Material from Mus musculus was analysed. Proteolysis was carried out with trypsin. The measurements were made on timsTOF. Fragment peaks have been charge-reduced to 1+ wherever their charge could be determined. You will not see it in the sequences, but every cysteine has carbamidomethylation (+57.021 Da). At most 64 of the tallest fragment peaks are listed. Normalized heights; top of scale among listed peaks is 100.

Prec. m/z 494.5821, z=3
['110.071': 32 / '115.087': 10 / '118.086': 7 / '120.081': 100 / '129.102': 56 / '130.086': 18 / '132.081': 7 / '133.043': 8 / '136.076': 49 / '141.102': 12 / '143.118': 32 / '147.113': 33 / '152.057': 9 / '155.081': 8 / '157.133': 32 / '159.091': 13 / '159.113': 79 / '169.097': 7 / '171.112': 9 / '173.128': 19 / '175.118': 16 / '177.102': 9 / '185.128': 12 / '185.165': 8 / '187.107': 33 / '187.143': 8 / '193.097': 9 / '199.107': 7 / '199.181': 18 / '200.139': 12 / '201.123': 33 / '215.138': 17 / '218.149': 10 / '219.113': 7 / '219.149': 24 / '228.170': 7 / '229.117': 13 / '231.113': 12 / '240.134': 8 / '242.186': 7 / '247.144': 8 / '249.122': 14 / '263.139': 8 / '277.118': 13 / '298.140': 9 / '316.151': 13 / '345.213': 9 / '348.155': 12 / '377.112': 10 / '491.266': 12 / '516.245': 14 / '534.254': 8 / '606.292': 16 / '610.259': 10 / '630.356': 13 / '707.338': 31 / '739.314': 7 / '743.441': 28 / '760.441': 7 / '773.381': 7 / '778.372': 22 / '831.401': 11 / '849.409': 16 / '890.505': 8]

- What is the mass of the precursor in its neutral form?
  1480.724 Da, which is the difference m/z − 1.00728 multiplied by 3.

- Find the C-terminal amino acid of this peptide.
  K = lysine.

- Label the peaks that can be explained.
  120.081  Imm-F
129.102  y1-H2O
130.086  y1-NH3
133.043  Imm-C(cam)
143.118  internal AV-CO
147.113  y1
157.133  internal IA-CO
159.113  a2
169.097  b2-H2O
171.112  internal AV
185.128  internal IA
187.107  b2
200.139  y2-H2O
201.123  y2-NH3
218.149  y2
219.113  internal FA
229.117  internal VE
249.122  internal EF-CO
277.118  internal EF
298.140  b3-H2O
316.151  b3
348.155  internal EFA
377.112  internal TDC
491.266  y4
516.245  b5-H2O
534.254  b5
606.292  y5
707.338  y6
778.372  y7
831.401  y8-H2O
849.409  y8

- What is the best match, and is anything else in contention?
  {"SVEFAVAATDCIAK": "99%"}

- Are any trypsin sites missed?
  No missed sites.

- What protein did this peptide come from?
  Alpha-2-HS-glycoprotein (AHSG, P12763, Bos taurus), residues 198 to 211.